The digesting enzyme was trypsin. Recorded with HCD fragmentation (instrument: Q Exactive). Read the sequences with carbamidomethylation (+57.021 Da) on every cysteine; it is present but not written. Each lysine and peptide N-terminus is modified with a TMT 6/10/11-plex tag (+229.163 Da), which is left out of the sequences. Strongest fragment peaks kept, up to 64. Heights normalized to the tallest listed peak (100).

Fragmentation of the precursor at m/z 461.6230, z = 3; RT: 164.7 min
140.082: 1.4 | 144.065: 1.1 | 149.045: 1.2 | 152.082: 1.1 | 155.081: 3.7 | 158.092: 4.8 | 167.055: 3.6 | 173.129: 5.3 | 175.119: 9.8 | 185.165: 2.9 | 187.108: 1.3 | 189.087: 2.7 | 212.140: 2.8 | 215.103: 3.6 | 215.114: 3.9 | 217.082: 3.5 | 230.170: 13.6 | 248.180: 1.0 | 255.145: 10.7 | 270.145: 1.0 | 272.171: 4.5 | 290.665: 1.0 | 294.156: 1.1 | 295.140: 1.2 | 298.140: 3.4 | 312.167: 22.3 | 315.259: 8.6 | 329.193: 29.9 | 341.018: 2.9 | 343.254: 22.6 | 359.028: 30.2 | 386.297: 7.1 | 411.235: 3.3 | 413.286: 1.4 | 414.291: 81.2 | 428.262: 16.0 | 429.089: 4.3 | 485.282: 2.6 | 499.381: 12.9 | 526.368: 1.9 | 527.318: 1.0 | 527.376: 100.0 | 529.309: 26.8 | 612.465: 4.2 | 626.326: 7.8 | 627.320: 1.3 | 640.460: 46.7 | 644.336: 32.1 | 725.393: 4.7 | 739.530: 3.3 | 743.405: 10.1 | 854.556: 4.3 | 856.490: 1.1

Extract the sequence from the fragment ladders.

The precursor m/z of 461.6230 at charge 3+ translates to a neutral mass of 1381.847 Da.

The y series goes from the C-terminus, and its starting value is water plus a proton (19.018):
y1 175.119: +156.101 = R
y2 272.171: +97.052 = P
y3 329.193: +57.022 = G
y4 428.262: +99.069 = V
y5 529.309: +101.047 = T
y6 644.336: +115.027 = D
y7 743.405: +99.069 = V
y8 856.490: +113.085 = L/I
Remainder from the last y ion to MH+: 526.36 = a gap, left open

Stepping through the b ions from the N-terminus, beginning from a proton (1.007):
b1 343.254: +342.247 = L/I with the terminal +229.16
b2 414.291: +71.037 = A
b3 527.376: +113.085 = L/I
b4 640.460: +113.084 = L/I
b5 739.530: +99.070 = V
b6 854.556: +115.026 = D

The peptide LALLVDTVGPR is the match, with a theoretical mass of 1381.850 Da. The mass differences alone cannot distinguish L from I.

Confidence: almost certain
Fragment annotation: 155.081 internal GP; 158.092 y1-NH3; 175.119 y1; 187.108 internal VD-CO; 189.087 internal DT-CO; 215.103 internal VD; 217.082 internal DT; 230.170 intact tag; 255.145 y2-NH3; 272.171 y2; 312.167 y3-NH3; 315.259 a1; 329.193 y3; 343.254 b1; 386.297 a2; 411.235 y4-NH3; 414.291 b2; 428.262 y4; 499.381 a3; 527.376 b3; 529.309 y5; 612.465 a4; 626.326 y6-H2O; 640.460 b4; 644.336 y6; 725.393 y7-H2O; 739.530 b5; 743.405 y7; 854.556 b6; 856.490 y8